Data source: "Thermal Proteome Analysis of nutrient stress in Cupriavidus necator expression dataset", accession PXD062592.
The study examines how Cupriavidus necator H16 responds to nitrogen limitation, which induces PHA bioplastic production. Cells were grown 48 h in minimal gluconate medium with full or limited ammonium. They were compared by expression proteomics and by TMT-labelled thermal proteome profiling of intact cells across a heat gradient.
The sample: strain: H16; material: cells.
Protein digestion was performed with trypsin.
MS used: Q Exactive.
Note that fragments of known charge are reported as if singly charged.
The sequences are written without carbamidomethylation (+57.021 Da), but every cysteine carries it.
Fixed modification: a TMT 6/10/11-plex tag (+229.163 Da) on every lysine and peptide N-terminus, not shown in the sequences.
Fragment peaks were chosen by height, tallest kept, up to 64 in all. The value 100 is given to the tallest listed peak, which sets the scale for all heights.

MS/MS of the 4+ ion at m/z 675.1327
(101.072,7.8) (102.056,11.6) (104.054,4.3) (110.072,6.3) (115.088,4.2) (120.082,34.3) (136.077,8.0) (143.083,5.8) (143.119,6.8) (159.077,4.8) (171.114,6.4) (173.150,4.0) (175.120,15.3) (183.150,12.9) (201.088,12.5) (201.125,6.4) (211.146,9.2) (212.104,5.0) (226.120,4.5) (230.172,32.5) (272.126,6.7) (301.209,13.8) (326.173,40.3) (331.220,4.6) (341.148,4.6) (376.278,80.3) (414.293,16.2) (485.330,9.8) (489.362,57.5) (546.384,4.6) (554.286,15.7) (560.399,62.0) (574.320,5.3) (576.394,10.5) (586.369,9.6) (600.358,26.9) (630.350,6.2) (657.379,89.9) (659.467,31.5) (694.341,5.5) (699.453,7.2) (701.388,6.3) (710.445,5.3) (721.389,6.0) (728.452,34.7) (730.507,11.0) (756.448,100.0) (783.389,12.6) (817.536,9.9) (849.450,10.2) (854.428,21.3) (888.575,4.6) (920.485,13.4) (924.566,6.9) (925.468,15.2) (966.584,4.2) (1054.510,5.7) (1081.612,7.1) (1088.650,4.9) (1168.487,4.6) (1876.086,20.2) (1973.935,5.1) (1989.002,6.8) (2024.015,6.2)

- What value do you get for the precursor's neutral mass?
  From (m/z − 1.00728) × 4 we get 2696.502 Da.

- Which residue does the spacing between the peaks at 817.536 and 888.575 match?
  Subtraction gives 71.039, which matches the residue mass of alanine (A) (71.037).

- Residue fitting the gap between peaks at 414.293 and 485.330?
  Observed 71.037, residue mass 71.037, matched to alanine (A).

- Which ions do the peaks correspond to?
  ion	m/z
y1 +K	376.278
y2 +L	489.362
y3 +A	560.399
y4 +V	659.467
y5 +A	730.507
y6 +S	817.536
y7 +A	888.575
y9 +AE	1088.650
b1 +A	301.209
b2 +I	414.293
b3 +A	485.330
b4 +D	600.358
b5 +G	657.379
b6 +V	756.448
b8 +PL	966.584
b9 +D	1081.612
a6	728.452
internal-AA-28	115.088
internal-AA	143.083
internal-AV-28	143.119
internal-SA	159.077
internal-AV	171.114
internal-PL-28	183.150
internal-AE	201.088
internal-PL	211.146
internal-DGV	272.126
internal-PLD	326.173
internal-PLDLD	554.286
imm(E)	102.056
whole tag	230.172

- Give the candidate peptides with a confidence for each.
  AIADGVPLDLDSAAAAEASAVALK (almost certain)

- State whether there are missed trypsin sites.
  The peptide contains none.

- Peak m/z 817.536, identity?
  The ion observed at m/z 817.536 is y6. It represents the last 6 residues (SAVALK), charge 1+.

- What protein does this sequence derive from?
  DNA gyrase subunit B (gyrB, Q0KFR6), residues 635 to 658.